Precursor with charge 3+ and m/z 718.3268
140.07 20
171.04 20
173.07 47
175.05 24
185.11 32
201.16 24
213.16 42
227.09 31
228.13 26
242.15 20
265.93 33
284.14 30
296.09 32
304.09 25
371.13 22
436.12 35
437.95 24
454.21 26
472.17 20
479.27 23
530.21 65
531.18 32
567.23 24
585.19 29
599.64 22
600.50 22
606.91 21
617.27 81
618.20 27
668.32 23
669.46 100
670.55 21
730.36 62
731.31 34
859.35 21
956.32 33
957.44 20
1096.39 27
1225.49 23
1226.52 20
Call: ETASTLVQEAS[+79.9663]PELSPEER - strong, 85% / ETAS[+79.9663]TLVQEASPELSPEER - very weak, 5%
The peaks do not settle the modification site.
Modifications: phosphorylation on S11
Formula: C86H142N23O39P
Monoisotopic mass: 2151.9573 Da
Error: +0.6 ppm
Cleavages seen: 7 of 18
Source protein: Cholesin (Chlsn, Q9CXL3)
Protein positions: 38-56
Measured neutral mass: 2151.959 Da
Stretches of unproven order: E1-S11, P16-E17
Fragment ions, assuming the first: 617.27: y5; 530.21: y4; 730.36: y6; 731.31: y6 iso1; 265.93: y4++; 956.32: y8; 284.14: b3-H2O; 585.19: b6-H2O; 618.20: y5 iso1; 1096.39: y10-H3PO4; 304.09: y2; 175.05: y1; 1225.49: y11-H3PO4; 599.64: b11++; 371.13: b4-H2O; 859.35: y7; 1226.52: y11-H3PO4 iso1; 957.44: y8 iso1; 472.17: b5-H2O

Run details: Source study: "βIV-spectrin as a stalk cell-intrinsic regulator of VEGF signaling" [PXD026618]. The specimen is from Mus musculus. Conditions of this sample: material: endothelial cells; extract: phosphopeptide enrichment, Fe-NTA. Measurements were performed with Orbitrap Fusion Lumos as the instrument. Fragment tolerance: 0.5 m/z.